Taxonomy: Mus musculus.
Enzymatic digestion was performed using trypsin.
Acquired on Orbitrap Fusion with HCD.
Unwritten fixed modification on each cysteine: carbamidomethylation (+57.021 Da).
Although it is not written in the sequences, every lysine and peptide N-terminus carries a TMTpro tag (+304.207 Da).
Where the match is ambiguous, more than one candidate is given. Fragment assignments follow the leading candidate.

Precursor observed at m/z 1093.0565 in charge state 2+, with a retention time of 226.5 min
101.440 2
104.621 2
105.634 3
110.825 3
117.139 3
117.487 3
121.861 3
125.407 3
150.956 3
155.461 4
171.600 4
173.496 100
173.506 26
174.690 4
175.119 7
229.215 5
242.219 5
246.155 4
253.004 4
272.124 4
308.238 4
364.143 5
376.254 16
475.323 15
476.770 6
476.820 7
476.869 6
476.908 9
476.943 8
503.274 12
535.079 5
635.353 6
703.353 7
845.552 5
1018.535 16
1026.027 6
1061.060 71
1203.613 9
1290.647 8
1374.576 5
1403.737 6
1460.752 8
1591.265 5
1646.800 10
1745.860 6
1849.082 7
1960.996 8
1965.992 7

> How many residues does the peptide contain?
17 residues long.

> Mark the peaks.
175.119  y1 +R
246.155  y2 +A
503.274  y4 +AW
703.353  y6 +AE
1203.613  y11
1290.647  y12 +S
1403.737  y13 +L
376.254  b1 +A
475.323  b2 +V
635.353  b3 +C
1646.800  y15-CH4SO
1745.860  y16-CH4SO
1061.060  precursor-CH4SO++

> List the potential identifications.
AVCM(ox)LSNTTAIAEAWAR
Confidence: 99%

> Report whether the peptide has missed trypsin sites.
None present.

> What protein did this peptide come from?
Tubulin alpha-1A chain (Tuba1a, P68369), residues 374 to 390; it is shared, with other genes numbering 6.